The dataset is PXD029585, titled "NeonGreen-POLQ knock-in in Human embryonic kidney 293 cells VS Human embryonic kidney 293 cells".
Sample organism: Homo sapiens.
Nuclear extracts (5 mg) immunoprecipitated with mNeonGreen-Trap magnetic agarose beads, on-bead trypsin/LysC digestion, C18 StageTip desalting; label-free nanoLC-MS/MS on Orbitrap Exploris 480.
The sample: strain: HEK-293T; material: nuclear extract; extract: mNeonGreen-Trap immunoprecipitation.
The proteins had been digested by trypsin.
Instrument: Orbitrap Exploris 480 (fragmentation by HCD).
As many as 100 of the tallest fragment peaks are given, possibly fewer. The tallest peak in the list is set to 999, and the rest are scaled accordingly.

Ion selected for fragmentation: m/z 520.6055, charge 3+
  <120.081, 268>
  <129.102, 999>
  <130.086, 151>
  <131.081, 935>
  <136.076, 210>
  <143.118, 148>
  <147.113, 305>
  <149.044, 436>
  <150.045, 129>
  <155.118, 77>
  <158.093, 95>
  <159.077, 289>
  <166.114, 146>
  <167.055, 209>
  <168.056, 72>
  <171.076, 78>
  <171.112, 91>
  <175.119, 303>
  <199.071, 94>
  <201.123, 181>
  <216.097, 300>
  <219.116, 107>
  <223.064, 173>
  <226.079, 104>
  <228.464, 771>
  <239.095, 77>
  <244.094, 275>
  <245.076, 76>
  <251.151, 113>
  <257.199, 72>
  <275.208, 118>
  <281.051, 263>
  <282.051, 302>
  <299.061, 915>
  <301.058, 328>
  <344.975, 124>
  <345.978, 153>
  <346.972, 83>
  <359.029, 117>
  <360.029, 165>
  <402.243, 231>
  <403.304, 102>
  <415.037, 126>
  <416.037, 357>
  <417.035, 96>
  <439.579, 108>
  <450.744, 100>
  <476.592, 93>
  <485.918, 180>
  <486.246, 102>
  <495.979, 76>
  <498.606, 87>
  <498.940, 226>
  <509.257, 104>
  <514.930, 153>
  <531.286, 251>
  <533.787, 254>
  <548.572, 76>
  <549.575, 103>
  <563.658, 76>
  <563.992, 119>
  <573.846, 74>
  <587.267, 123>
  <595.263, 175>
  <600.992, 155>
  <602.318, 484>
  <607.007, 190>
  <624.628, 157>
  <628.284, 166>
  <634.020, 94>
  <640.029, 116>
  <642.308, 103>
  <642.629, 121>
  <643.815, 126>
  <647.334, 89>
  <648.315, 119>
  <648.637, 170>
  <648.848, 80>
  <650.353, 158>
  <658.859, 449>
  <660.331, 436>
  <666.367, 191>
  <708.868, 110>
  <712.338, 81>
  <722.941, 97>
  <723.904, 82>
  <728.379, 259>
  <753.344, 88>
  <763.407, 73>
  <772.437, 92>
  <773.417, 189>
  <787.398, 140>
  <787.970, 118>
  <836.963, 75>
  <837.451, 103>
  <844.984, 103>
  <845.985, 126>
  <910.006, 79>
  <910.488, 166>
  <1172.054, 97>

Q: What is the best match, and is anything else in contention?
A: NELHRHIEEGLGR, probability 0.99

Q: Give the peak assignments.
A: 158.093 = y1-NH3 | 175.119 = y1 | 216.097 = a2 | 226.079 = b2-H2O | 244.094 = b2 | 402.243 = y4 | 439.579 = y11^3 | 450.744 = b7^2 | 514.930 = p-NH3^3 | 531.286 = y5 | 533.787 = y9^2 | 602.318 = y10^2 | 642.308 = y6-H2O | 650.353 = y11-NH3^2 | 658.859 = y11^2 | 660.331 = y6 | 773.417 = y7 | 787.398 = b6 | 910.488 = y8